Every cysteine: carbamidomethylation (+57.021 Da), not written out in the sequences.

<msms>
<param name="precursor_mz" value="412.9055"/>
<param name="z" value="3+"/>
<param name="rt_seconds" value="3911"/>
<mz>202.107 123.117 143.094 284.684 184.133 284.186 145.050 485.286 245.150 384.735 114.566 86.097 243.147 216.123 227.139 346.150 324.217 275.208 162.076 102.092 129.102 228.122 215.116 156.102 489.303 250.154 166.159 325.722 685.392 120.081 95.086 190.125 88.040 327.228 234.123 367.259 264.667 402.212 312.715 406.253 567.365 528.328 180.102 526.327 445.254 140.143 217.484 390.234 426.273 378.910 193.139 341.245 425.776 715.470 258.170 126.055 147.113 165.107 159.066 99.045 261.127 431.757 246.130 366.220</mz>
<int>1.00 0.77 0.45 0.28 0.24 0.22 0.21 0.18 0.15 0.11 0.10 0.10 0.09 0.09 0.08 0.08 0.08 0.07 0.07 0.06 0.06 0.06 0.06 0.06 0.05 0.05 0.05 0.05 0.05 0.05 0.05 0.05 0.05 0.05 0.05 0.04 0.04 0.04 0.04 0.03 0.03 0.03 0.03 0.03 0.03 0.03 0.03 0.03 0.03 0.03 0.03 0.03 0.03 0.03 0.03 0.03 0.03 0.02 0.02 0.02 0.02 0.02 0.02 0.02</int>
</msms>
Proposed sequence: NFLM[Oxidation]LLVDKK
Estimated confidence: probable, 90%
PTMs: oxidation on M4
Theoretical neutral mass: 1235.6948 Da
Mass error: -0.1 ppm
Matched intensity: 9%
Bond coverage: 6 of 9
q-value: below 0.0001
From protein: ATP synthase subunit delta, chloroplastic (atpD, D1J796)
Residues: 89-98
Precursor neutral mass: 1235.695 Da
Stretches of unproven order: N1-L3
Fragment ions: 86.097 L/I immonium, 88.040 D immonium, 120.081 F immonium, 129.102 y1-H2O+, 147.113 y1+, 234.123 a2+, 275.208 y2+, 390.234 y3+, 431.757 y7++, 489.303 y4+, 715.470 y6+

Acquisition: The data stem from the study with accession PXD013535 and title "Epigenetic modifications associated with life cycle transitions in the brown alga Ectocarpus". The sample was obtained from Ectocarpus siliculosus. Sample details: strain: Ec32; material: histones from isolated nuclei; extract: acid-extracted histones, SDS-PAGE gel band, protease digest. Protease for the digest: trypsin. The measurements used Q Exactive HF-X as the mass spectrometer and HCD for fragmentation.